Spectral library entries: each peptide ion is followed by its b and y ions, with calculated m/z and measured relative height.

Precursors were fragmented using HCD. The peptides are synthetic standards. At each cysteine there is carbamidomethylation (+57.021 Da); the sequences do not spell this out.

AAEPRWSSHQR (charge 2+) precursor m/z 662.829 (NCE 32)
    143.0815:345 (b2)
    175.1190:1379 (y1)
    527.2685:10000 (y4)
    614.3005:345 (y5)
    800.3798:690 (y6)
    1022.4802:345 (b9)
    1150.5388:690 (b10)

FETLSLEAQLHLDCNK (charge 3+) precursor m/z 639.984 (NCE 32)
    147.1128:2500 (y1)
    261.1557:6602 (y2)
    277.1183:8301 (b2)
    378.1660:2900 (b3)
    421.1864:2800 (y3)
    450.2238:600 (y7^2)
    514.2531:1700 (y8^2)
    536.2133:2900 (y4)
    549.7717:3501 (y9^2)
    614.2930:3201 (y10^2)
    649.2974:3999 (y5)
    670.8350:2700 (y11^2)
    714.3510:10000 (y12^2)
    770.8931:3000 (y13^2)
    786.3563:7300 (y6)
    821.4169:5000 (y14^2)
    899.4404:3601 (y7)
    1019.5044:900 (b9)
    1027.4989:1899 (y8)
    1098.5360:3701 (y9)
    1227.5786:2900 (y10)
    1340.6627:800 (y11)
    1427.6947:1600 (y12)

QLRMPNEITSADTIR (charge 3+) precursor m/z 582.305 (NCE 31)
    175.1190:600 (y1)
    242.1499:100 (b2)
    370.6972:200 (b6^2)
    382.2009:200 (y7^2)
    389.2507:1100 (y3)
    398.2510:200 (b3)
    435.2185:1899 (b7^2)
    491.7606:400 (b8^2)
    504.2776:900 (y4)
    529.2915:400 (b4)
    542.2844:400 (b9^2)
    575.3148:1899 (y5)
    662.3468:4299 (y6)
    740.3872:900 (b6)
    752.3828:600 (y13^2)
    763.3945:10000 (y7)
    808.9249:200 (y14^2)
    869.4298:5200 (b7)
    876.4785:1200 (y8)
    982.5139:800 (b8)

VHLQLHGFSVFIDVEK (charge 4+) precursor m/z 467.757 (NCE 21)
    147.1128:510 (y1)
    237.1346:816 (b2)
    245.6290:306 (y4^2)
    276.1554:816 (y2)
    302.1711:1428 (y5^2)
    340.5189:408 (b9^3)
    375.2238:1632 (y3)
    375.7053:2654 (y6^2)
    466.7587:1531 (b8^2)
    490.2508:10000 (y4)
    510.2747:6836 (b9^2)
    542.2897:204 (y9^2)
    559.8089:8877 (b10^2)
    603.3348:7144 (y5)
    633.3431:7041 (b11^2)
    728.4202:204 (b6)
    747.3986:306 (b13^2)
    750.4033:2754 (y6)
    1118.6106:408 (b10)

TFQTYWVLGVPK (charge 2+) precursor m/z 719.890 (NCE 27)
    147.1128:833 (y1)
    244.1656:10000 (y2)
    249.1234:3750 (b2)
    343.2340:972 (y3)
    377.1819:1945 (b3)
    400.2554:2778 (y4)
    478.2296:1250 (b4)
    513.3395:2778 (y5)
    595.8320:1111 (y10^2)
    612.4079:2084 (y6)
    641.2930:555 (b5)
    798.4872:5137 (y7)
    827.3723:278 (b6)
    926.4407:555 (b7)
    961.5505:3750 (y8)
    1039.5248:278 (b8)
    1062.5983:5415 (y9)
    1096.5463:555 (b9)
    1190.6569:4443 (y10)
    1195.6146:555 (b10)

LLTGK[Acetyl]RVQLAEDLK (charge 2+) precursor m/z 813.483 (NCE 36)
    147.1128:4700 (y1)
    227.1754:1899 (b2)
    260.1969:5400 (y2)
    375.2238:1300 (y3)
    469.7927:400 (b8^2)
    504.2664:300 (y4)
    575.3035:700 (y5)
    683.8881:200 (b12^2)
    700.3988:300 (y12^2)
    711.4512:1000 (b6)
    756.9409:400 (y13^2)
    810.5196:300 (b7)
    938.5782:1500 (b8)
    1051.6622:800 (b9)
    1122.6993:900 (b10)
    1251.7419:1200 (b11)
    1298.7427:200 (y11)
    1366.7689:10000 (b12)
    1399.7904:1100 (y12)
    1479.8529:400 (b13)

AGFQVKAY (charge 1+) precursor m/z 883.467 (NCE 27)
    253.1183:200 (y2)
    276.1343:4399 (b3)
    381.2133:6099 (y3)
    404.1928:8701 (b4)
    480.2816:2400 (y4)
    503.2613:7598 (b5)
    608.3402:400 (y5)
    631.3562:1700 (b6)
    702.3933:10000 (b7)
    755.4086:400 (y6)
    812.4301:100 (y7)

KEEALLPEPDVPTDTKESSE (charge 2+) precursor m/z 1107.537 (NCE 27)
    258.1448:400 (b2)
    387.1874:500 (b3)
    458.2245:500 (b4)
    571.3086:2600 (b5)
    579.2620:500 (y5)
    680.3098:1500 (y6)
    684.3926:10000 (b6)
    765.8439:200 (y14^2)
    781.4454:300 (b7)
    795.3367:200 (y7)
    822.3860:100 (y15^2)
    882.4567:300 (b16^2)
    896.3843:100 (y8)
    910.4880:2500 (b8)
    946.9780:1500 (b17^2)
    990.4940:800 (b18^2)
    993.4371:3401 (y9)
    1034.0100:600 (b19^2)
    1092.5055:1400 (y10)
    1122.5677:1000 (b10)
    1221.6361:1500 (b11)
    1304.5852:1500 (y12)
    1530.6805:900 (y14)